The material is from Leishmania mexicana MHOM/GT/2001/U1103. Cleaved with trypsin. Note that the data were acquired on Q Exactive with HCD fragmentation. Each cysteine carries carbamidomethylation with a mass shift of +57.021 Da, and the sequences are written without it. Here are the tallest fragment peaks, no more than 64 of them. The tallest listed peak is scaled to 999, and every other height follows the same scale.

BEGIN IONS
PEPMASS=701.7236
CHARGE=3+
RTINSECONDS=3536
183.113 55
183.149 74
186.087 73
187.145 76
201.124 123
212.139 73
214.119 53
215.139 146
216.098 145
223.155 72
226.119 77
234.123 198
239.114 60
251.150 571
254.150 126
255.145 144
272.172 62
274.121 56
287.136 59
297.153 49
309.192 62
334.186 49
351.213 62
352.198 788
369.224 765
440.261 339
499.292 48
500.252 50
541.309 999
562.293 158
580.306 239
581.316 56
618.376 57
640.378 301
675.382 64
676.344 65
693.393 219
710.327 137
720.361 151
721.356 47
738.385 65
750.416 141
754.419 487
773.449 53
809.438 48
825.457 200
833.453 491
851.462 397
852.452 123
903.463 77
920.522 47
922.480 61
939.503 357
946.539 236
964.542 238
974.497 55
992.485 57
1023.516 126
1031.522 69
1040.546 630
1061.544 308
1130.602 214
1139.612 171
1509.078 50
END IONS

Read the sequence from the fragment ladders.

The precursor at m/z 701.7236, charge 3+, has a neutral mass of 2102.149 Da.

For the y series, read from the C-terminus and start from water plus a proton (19.018):
y2 272.172: +253.154 = a mass that would fit P + R
y3 369.224: +97.052 = P
y4 440.261: +71.037 = A
y5 541.309: +101.048 = T
y6 640.378: +99.069 = V
y7 754.419: +114.041 = N
y8 825.457: +71.038 = A
y9 939.503: +114.046 = N
y10 1040.546: +101.043 = T
y11 1139.612: +99.066 = V
From the final y ion to the full peptide (MH+): 963.54 = a stretch that the mass alone does not identify

b series, N-terminal residue first, counted from a proton (1.007):
b2 251.150: +250.143 = a mass that would fit H + L/I
b3 352.198: +101.048 = T
b5 580.306: +228.108 = a mass that would fit D + L/I, or E + V, or M + P
b6 693.393: +113.087 = L/I
b7 750.416: +57.023 = G
b8 851.462: +101.046 = T
b9 964.542: +113.080 = L/I

From these steps alone: [gap 250.143]T[gap 228.108]LGTLVTNANVTAP[gap 253.154]. I and L are not distinguished.

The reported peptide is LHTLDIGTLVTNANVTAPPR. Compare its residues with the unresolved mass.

LH accounts for the 250.143 gap (calc. 250.143).
LD accounts for the 228.108 gap (calc. 228.111).
PR accounts for the 253.154 gap (calc. 253.154).
Total: 2102.148 Da calculated, 2102.149 Da from the precursor.

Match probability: 99%
Annotation: {"VT-H2O internal": 183.113, "NA internal": 186.087, "TL-CO internal": 187.145, "VT internal": 201.124, "NV internal": 214.119, "TL internal": 215.139, "TN internal": 216.098, "a2": 223.155, "HT internal": 239.114, "b2": 251.150, "y2-NH3": 255.145, "y2": 272.172, "TNA internal": 287.136, "b3-H2O": 334.186, "y3-H2O": 351.213, "b3": 352.198, "y3": 369.224, "y4": 440.261, "y5": 541.309, "b5-H2O": 562.293, "b5": 580.306, "y6": 640.378, "b6": 693.393, "b7": 750.416, "y7": 754.419, "y8": 825.457, "b8-H2O": 833.453, "b8": 851.462, "y9-NH3": 922.480, "y9": 939.503, "b9-H2O": 946.539, "b9": 964.542, "y10-NH3": 1023.516, "y10": 1040.546, "y11": 1139.612}